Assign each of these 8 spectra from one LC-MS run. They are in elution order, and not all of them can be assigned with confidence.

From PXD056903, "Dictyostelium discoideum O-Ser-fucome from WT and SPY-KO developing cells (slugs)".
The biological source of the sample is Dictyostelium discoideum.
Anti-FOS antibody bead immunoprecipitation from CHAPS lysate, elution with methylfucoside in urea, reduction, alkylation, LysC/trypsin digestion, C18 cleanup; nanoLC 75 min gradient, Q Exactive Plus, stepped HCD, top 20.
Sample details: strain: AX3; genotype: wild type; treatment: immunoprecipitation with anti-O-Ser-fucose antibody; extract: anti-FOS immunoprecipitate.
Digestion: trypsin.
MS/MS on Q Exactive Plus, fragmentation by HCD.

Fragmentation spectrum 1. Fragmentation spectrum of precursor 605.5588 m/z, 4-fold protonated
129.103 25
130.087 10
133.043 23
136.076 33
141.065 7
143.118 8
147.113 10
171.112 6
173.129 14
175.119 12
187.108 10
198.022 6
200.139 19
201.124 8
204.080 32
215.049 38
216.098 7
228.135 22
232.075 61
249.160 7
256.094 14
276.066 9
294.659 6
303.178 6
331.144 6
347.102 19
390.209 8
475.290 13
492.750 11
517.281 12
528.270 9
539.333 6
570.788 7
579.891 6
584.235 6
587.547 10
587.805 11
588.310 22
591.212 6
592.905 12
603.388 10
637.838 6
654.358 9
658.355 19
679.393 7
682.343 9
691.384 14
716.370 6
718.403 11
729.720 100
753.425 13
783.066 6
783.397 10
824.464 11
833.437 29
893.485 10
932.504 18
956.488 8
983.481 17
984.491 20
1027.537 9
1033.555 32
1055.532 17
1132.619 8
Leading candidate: AC[+57.0215]DVSRPVVAC[+57.0215]AVTVDDKSQLK as its M+1 isotope (0.99)
Fragment matches:
* 729.720 = y20+++
* 232.075 = b2
* 204.080 = a2
* 1033.555 = y9
* 833.437 = y7
* 129.103 = y1-H2O
* 133.043 = imm(C(cam))
* 984.491 = b9
* 658.355 = y18+++
* 347.102 = b3
* 932.504 = y8
* 1055.532 = b10
* 691.384 = y19+++
* 173.129 = int. VT-CO
* 475.290 = y4
* 517.281 = y9++
* 718.403 = y6
* 492.750 = b9++
* 783.397 = y21+++ M+1
* 187.108 = int. VS
* 147.113 = y1
* 603.388 = y5
* 587.547 = y21++++
* 130.087 = y1-NH3
* 276.066 = int. C[+57.0215]D
* 1027.537 = a10
* 682.343 = y12++
* 528.270 = b10++
* 201.124 = int. VT
* 143.118 = int. VA-CO
* 1132.619 = y10
* 216.098 = int. SQ
* 331.144 = int. VAC[+57.0215]
* 783.066 = y21+++
* 171.112 = int. VA

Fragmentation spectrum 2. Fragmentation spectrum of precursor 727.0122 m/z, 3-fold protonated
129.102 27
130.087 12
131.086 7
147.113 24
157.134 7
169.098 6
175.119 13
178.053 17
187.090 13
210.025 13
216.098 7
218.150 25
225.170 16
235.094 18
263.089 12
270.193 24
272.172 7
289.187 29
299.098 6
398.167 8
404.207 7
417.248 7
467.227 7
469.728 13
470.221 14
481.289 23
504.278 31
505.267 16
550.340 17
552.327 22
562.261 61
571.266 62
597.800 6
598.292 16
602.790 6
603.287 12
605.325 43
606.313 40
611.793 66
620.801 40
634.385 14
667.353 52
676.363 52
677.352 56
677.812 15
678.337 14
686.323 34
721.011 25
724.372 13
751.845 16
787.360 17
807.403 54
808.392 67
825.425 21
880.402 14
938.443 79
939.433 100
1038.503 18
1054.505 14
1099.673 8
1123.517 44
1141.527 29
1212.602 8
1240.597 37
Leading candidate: RLPNADGTDNSVMMATSQAAK as its M+1 isotope (0.65); else RLPNADGTDNSVMMATSQ[+0.9840]AAK (0.20)
Fragment matches (best match):
* 938.443 = y9
* 808.392 = b8-NH3
* 611.793 = b12-H2O++
* 571.266 = b11++
* 562.261 = b11-H2O++
* 807.403 = y8
* 676.363 = y7
* 667.353 = b6
* 1123.517 = b11-H2O
* 605.325 = y6
* 620.801 = b12++
* 1240.597 = b12
* 686.323 = b13++
* 504.278 = y5
* 289.187 = y3
* 1141.527 = b11
* 129.102 = y1-H2O
* 218.150 = y2
* 721.011 = precursor-NH3+++
* 270.193 = b2
* 147.113 = y1
* 481.289 = b4
* 552.327 = b5
* 825.425 = b8
* 235.094 = int. MM-CO
* 787.360 = b15++
* 751.845 = b14++
* 677.812 = b13-NH3++
* 1054.505 = b10
* 724.372 = b7
* 469.728 = y9++
* 175.119 = b3-H2O++
* 263.089 = int. MM
* 130.087 = y1-NH3
* 1212.602 = a12
* 398.167 = int. PNAD
* 417.248 = y4
* 216.098 = int. SQ
* 404.207 = y8++

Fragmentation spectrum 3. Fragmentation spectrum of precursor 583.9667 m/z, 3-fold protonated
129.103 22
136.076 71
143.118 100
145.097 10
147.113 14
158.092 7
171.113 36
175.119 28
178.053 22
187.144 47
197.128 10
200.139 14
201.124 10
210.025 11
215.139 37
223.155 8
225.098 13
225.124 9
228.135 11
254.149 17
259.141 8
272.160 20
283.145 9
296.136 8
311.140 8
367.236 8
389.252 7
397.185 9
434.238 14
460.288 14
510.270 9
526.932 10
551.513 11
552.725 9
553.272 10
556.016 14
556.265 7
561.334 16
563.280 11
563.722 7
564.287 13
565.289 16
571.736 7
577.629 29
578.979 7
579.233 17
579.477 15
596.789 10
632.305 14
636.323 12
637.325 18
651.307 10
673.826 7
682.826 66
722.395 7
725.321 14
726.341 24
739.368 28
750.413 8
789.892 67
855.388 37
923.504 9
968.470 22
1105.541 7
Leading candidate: GITITASHIEYESATR as its M+1 isotope (0.99)
Fragment matches:
* 143.118 = a2
* 136.076 = imm(Y)
* 789.892 = y14++
* 682.826 = y12++
* 187.144 = int. IT-CO
* 215.139 = int. IT
* 855.388 = y7
* 171.113 = b2
* 577.629 = precursor-H2O+++
* 175.119 = y1
* 739.368 = y13++
* 726.341 = y6
* 968.470 = y8
* 272.160 = b3
* 254.149 = b3-H2O
* 632.305 = y11++
* 434.238 = y4
* 225.098 = int. SH
* 564.287 = y5 M+1
* 563.280 = y5
* 197.128 = int. IT-H2O
* 553.272 = y9++
* 526.932 = y14+++
* 596.789 = y10++
* 397.185 = int. TASH
* 259.141 = y2-NH3
* 296.136 = int. ASH
* 367.236 = b4-H2O
* 158.092 = y1-NH3
* 673.826 = y12-H2O++
* 1105.541 = y9

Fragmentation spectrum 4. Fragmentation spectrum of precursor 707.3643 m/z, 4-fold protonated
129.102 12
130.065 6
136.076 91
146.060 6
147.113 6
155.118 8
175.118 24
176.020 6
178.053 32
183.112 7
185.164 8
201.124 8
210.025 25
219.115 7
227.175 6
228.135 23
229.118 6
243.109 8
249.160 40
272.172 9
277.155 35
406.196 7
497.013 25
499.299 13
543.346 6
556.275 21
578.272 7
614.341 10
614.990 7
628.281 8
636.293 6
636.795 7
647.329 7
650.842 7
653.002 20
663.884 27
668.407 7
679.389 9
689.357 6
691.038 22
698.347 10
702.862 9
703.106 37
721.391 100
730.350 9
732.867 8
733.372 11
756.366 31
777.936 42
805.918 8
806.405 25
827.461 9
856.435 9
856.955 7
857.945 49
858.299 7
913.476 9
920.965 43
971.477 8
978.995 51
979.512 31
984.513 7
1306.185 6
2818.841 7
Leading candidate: LNSQQNALNQC[+57.0215]IDVVRDQQALLER as its M+1 isotope (0.90)
Fragment matches:
* 721.391 = y12++
* 978.995 = y16++
* 857.945 = y14++
* 777.936 = y13++
* 756.366 = b7
* 663.884 = y11++
* 175.118 = y1
* 228.135 = b2
* 653.002 = y16+++
* 614.341 = y10++
* 913.476 = y15-NH3++
* 702.862 = precursor-NH3++++
* 614.990 = y15+++

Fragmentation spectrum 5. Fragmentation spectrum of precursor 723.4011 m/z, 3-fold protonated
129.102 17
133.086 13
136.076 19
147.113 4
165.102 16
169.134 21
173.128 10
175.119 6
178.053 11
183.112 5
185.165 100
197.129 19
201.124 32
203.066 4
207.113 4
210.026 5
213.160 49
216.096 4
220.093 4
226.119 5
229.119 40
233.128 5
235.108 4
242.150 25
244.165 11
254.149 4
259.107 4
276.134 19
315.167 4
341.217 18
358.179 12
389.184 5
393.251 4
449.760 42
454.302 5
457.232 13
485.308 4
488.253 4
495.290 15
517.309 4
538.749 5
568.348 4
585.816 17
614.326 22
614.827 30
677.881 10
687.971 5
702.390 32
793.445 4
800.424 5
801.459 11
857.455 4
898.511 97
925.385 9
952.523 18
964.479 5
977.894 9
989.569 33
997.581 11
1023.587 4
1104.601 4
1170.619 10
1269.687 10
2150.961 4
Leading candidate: GALVLNTGSPLM[+15.9949]VPVGQATLGR as its M+1 isotope (0.99)
Fragment matches:
* 898.511 = y9
* 449.760 = y9++
* 702.390 = y7
* 242.150 = b3
* 341.217 = b4
* 358.179 = int. PLM[+15.9949]
* 997.581 = y10
* 801.459 = y8
* 1269.687 = b13
* 677.881 = y13++
* 1170.619 = b12
* 175.119 = y1
* 454.302 = b5
* 800.424 = y16++
* 857.455 = y17++
* 568.348 = b6
* 254.149 = int. PVG
* 517.309 = y5
* 1023.587 = b11

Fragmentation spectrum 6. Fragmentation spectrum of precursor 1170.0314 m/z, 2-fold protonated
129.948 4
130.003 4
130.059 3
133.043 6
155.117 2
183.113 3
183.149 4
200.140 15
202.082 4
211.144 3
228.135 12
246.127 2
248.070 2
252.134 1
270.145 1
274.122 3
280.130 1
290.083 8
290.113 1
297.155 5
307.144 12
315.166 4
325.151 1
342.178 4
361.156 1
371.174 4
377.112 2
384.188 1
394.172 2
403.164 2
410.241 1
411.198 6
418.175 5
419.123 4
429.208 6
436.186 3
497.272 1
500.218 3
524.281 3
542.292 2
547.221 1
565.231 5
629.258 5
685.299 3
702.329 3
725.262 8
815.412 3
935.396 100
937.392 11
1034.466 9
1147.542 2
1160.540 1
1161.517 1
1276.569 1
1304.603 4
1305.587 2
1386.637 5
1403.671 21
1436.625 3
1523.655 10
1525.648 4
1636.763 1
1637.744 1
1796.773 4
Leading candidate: NINSLC[+57.0215]ISC[+57.0215]ELVPLC[+57.0215]EEC[+57.0215]K as its M+1 isotope (0.99)
Fragment matches:
* 935.396 = y7
* 1403.671 = b12
* 200.140 = a2
* 228.135 = b2
* 307.144 = y2
* 1523.655 = y12
* 1034.466 = y8
* 725.262 = y5
* 290.083 = int. C[+57.0215]E
* 411.198 = b4-H2O
* 429.208 = b4
* 133.043 = imm(C(cam))
* 629.258 = int. PLC[+57.0215]EE
* 297.155 = int. INS-H2O
* 1386.637 = b12-NH3
* 565.231 = y4
* 418.175 = y3-H2O
* 371.174 = int. PLC[+57.0215]
* 419.123 = int. C[+57.0215]EE
* 342.178 = b3
* 1304.603 = b11
* 183.149 = int. PL-CO
* 1796.773 = y14
* 202.082 = int. NS
* 315.166 = int. INS
* 815.412 = b7
* 500.218 = int. PLC[+57.0215]E
* 211.144 = int. PL
* 702.329 = b6
* 274.122 = int. LC[+57.0215]
* 1436.625 = y11
* 524.281 = b5-H2O
* 436.186 = y3
* 685.299 = b6-NH3
* 246.127 = int. LC[+57.0215]-CO
* 403.164 = int. C[+57.0215]EL
* 542.292 = b5
* 1147.542 = y9
* 377.112 = int. SC[+57.0215]E
* 248.070 = int. SC[+57.0215]
* 361.156 = int. SLC[+57.0215]
* 325.151 = b3-NH3
* 1636.763 = y13
* 290.113 = y2-NH3
* 1160.540 = precursor-H2O++
* 547.221 = y4-H2O

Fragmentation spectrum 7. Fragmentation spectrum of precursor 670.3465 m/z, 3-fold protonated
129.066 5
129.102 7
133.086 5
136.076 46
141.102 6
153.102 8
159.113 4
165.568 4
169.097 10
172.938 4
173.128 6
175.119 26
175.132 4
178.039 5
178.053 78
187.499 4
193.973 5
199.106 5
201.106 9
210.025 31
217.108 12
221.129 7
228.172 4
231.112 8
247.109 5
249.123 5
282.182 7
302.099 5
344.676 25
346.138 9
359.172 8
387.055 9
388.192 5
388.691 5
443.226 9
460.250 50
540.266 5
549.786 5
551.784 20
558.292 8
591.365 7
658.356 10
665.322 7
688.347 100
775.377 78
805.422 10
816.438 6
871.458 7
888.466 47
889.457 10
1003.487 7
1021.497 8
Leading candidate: FTQPALFESVLSPMPSTR as its M+1 isotope (0.99)
Fragment matches:
* 688.347 = y6
* 775.377 = y7
* 460.250 = y4
* 888.466 = y8
* 175.119 = y1
* 344.676 = y6++
* 805.422 = b7
* 658.356 = b6
* 169.097 = int. PA
* 443.226 = y4-NH3
* 558.292 = int. PALFE
* 359.172 = b3-H2O
* 231.112 = b2-H2O
* 1021.497 = b9
* 1003.487 = b9-H2O
* 282.182 = int. PAL
* 871.458 = y16-H2O++
* 221.129 = a2
* 816.438 = y15++
* 141.102 = int. PA-CO
* 249.123 = b2
* 388.691 = y7++ M+1
* 388.192 = y7++

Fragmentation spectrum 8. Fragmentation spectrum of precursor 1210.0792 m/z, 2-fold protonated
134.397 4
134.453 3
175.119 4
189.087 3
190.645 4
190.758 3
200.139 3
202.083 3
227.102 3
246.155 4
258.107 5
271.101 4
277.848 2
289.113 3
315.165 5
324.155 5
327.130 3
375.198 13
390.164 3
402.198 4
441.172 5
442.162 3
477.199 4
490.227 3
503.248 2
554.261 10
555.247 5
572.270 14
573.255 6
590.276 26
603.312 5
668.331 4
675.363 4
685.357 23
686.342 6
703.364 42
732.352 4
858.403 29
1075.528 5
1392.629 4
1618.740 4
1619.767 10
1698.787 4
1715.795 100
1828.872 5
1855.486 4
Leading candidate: STSSNIIPPEWMETIEIDEAR as its M+1 isotope (0.99)
Fragment matches:
* 1715.795 = y14
* 703.364 = b7
* 858.403 = y14++
* 590.276 = b6
* 685.357 = b7-H2O
* 572.270 = b6-H2O
* 375.198 = y3
* 573.255 = b6-NH3
* 686.342 = b7-NH3
* 324.155 = int. PPE
* 603.312 = y5
* 315.165 = int. SNI
* 1075.528 = y9
* 1828.872 = y15
* 258.107 = b3-H2O
* 402.198 = int. SSNI
* 732.352 = y6
* 175.119 = y1
* 1618.740 = y13
* 675.363 = a7
* 1698.787 = y14-NH3
* 271.101 = int. SSN-H2O
* 246.155 = y2
* 477.199 = b5
* 490.227 = y4
* 202.083 = int. SN
* 189.087 = b2
* 289.113 = int. SSN
* 390.164 = int. TSSN
* 227.102 = int. PE